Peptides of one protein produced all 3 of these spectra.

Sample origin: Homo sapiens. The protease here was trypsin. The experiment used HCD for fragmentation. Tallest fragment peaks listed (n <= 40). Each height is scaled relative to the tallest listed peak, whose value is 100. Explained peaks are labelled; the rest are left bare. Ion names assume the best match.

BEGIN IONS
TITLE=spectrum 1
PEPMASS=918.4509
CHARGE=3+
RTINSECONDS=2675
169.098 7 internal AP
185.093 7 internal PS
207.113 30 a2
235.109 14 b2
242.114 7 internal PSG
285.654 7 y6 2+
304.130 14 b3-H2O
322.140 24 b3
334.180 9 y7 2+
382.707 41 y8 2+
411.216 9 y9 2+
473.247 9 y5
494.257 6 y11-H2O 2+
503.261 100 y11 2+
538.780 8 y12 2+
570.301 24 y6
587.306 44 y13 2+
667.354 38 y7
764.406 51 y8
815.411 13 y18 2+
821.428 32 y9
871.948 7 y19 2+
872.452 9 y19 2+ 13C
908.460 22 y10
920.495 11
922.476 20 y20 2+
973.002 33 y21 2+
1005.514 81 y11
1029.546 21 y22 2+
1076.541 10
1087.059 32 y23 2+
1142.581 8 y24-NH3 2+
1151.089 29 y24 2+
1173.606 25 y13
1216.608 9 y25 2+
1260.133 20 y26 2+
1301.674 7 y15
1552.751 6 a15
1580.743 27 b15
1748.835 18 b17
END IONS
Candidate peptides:
* SFSMQDLTTIRGDGAPAPSGPPPPGSGR [99%]

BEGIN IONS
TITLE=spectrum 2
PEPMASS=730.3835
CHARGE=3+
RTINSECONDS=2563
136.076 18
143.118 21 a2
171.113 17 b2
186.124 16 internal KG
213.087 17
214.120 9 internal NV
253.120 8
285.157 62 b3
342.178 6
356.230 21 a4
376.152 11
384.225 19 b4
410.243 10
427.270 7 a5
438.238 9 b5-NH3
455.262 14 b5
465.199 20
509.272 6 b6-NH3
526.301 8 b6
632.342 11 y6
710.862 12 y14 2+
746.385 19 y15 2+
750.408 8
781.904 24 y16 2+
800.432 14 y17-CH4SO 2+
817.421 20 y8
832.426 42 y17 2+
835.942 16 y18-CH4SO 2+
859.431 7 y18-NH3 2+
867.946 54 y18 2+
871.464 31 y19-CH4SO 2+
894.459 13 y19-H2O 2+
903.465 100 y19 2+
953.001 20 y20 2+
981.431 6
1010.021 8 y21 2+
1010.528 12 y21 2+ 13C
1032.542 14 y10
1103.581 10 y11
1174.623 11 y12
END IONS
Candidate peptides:
* GLNVAATAAVM[+15.9949]AASKGQGALSER [99%]

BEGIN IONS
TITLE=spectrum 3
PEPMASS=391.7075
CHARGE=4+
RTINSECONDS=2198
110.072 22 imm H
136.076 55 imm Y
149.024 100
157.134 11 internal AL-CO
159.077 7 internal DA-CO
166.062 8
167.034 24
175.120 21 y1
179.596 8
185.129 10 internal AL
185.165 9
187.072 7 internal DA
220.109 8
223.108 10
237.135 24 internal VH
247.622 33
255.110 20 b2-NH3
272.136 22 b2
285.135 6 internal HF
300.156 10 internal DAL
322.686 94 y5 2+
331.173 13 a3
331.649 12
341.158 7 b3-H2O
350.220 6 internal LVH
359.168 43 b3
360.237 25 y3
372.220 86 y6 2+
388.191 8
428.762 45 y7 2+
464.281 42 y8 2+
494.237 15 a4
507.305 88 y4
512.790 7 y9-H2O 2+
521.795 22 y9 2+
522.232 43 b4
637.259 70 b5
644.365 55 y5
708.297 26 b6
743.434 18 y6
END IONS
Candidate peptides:
* DRSYDALVHFGKR [99%]

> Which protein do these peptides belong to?
Receptor expression-enhancing protein 1 (REEP1, Q9H902).

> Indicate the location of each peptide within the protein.
DRSYDALVHFGKR (112-124), GLNVAATAAVMAASKGQGALSER (125-147), SFSMQDLTTIRGDGAPAPSGPPPPGSGR (150-177).

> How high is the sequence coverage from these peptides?
They cover 64 of 201 residues (32%).